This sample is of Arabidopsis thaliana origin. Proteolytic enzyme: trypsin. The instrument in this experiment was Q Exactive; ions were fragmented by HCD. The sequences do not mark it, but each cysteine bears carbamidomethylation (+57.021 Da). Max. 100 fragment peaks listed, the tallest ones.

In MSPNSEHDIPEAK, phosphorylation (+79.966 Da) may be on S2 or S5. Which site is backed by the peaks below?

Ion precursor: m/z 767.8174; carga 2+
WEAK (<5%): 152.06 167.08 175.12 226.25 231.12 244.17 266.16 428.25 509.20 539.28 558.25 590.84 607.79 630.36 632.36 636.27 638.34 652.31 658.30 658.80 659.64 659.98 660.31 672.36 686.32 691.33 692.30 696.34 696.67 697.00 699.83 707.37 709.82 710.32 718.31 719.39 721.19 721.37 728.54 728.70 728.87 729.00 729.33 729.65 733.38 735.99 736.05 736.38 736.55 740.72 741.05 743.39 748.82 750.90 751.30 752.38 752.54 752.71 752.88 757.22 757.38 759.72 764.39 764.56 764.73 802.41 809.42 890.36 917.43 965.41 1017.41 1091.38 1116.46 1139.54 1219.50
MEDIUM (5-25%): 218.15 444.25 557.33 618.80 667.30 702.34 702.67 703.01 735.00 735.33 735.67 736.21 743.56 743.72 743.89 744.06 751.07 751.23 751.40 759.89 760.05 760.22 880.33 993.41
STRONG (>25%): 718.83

S2 is the site: MS[+79.9663]PNSEHDIPEAK. It is S2, and not S5, that fits y11²⁺ at 618.80 and y10 at 1139.54.

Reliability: secure
Identified fragments: 218.15: y2 +AK | 444.25: y4 +PE | 557.33: y5 +I | 672.36: y6 +D | 809.42: y7 +H | 1139.54: y10 +NSE | 618.80: y11²⁺ +P | 1091.38: b9 | 880.33: b8-H3PO4 | 993.41: b9-H3PO4 | 1219.50: b11-H3PO4 | 718.83: precursor-H3PO4²⁺